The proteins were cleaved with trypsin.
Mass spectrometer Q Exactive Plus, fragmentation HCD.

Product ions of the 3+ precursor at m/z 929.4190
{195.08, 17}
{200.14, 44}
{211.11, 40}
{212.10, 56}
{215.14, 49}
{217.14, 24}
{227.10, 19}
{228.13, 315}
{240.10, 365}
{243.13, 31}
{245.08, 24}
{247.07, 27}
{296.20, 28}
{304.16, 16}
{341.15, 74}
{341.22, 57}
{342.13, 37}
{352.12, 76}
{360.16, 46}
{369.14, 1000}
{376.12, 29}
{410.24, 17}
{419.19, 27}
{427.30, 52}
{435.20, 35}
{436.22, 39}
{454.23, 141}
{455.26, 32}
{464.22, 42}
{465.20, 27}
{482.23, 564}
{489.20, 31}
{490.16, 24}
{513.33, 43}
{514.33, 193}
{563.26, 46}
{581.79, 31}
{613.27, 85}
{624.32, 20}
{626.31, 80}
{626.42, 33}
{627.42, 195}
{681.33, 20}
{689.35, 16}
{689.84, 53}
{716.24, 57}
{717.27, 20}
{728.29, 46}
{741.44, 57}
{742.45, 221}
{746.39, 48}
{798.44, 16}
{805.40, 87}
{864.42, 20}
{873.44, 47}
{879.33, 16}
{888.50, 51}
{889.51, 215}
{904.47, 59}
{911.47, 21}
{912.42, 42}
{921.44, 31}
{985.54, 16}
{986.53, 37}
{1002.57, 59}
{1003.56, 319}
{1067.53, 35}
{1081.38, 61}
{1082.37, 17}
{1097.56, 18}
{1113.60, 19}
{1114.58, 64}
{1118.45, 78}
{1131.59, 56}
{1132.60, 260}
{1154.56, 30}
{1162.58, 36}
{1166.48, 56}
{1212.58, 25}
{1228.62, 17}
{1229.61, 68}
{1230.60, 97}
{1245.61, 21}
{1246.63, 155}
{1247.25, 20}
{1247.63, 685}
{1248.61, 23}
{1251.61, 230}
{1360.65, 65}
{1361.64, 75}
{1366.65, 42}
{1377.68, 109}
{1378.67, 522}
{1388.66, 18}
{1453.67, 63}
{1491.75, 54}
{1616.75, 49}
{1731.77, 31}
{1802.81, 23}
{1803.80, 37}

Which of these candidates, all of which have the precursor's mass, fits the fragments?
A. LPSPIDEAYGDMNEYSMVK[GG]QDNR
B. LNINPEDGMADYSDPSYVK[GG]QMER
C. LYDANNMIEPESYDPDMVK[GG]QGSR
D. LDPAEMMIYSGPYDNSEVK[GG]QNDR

Select B (LNINPEDGMADYSDPSYVK[GG]QMER).

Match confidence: confident
Peak annotations:
a2	200.14
b2-NH3	211.11
b2	228.13
y2	304.16
b3	341.22
y3	435.20
b4	455.26
y4	563.26
y9++	626.31
y5	805.40
y6	904.47
y7	1067.53
y8	1154.56
y19++	1166.48
y9	1251.61
y10	1366.65
y11	1453.67
y12	1616.75
y13	1731.77
y14	1802.81
y14 isotope	1803.80